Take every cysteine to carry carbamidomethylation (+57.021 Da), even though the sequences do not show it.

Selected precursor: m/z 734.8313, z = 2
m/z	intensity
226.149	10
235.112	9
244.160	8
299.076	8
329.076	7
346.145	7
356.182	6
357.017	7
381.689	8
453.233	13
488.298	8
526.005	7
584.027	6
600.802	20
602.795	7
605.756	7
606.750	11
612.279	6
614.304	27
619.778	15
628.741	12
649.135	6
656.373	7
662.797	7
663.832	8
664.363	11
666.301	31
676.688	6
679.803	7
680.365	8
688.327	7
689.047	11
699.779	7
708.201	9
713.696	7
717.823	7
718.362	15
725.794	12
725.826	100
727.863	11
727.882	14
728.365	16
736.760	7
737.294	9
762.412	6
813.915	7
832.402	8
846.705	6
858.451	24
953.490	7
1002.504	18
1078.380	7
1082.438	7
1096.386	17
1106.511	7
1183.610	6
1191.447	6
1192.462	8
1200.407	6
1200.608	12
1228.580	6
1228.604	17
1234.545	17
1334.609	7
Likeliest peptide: HPESWNN(deam)DDILK
Reliability: leaning
Alternatives: HPESWN(deam)NDDILK [doubtful]
Positional isomers that this scan does not fully resolve.
Fragment matches under the best match:
226.149	10	?
235.112	9	b(2)+
244.160	8	?
299.076	8	?
329.076	7	?
346.145	7	b(3)-H2O+
356.182	6	?
357.017	7	?
381.689	8	?
453.233	13	?
488.298	8	y(4)+
526.005	7	?
584.027	6	?
600.802	20	?
602.795	7	?
605.756	7	?
606.750	11	?
612.279	6	?
614.304	27	?
619.778	15	?
628.741	12	?
649.135	6	?
656.373	7	?
662.797	7	?
663.832	8	?
664.363	11	?
666.301	31	y(11)++
676.688	6	?
679.803	7	?
680.365	8	?
688.327	7	?
689.047	11	?
699.779	7	?
708.201	9	?
713.696	7	?
717.823	7	?
718.362	15	y(6)+
725.794	12	?
725.826	100	prec-H2O++
727.863	11	?
727.882	14	?
728.365	16	?
736.760	7	?
737.294	9	?
762.412	6	?
813.915	7	?
832.402	8	y(7)+
846.705	6	?
858.451	24	?
953.490	7	?
1002.504	18	?
1078.380	7	b(9)-H2O+
1082.438	7	?
1096.386	17	b(9)+
1106.511	7	?
1183.610	6	?
1191.447	6	b(10)-H2O+
1192.462	8	b(10)-NH3+
1200.407	6	?
1200.608	12	?
1228.580	6	?
1228.604	17	?
1234.545	17	y(10)+
1334.609	7	?

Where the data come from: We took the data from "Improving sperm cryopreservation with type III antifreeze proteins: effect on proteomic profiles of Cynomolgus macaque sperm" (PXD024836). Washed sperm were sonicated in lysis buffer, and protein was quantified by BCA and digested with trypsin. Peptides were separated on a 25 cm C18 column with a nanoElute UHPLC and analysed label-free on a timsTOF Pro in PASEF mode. The sample: organism: Macaca fascicularis; material: sperm. Protease used: trypsin. Measured on timsTOF Pro.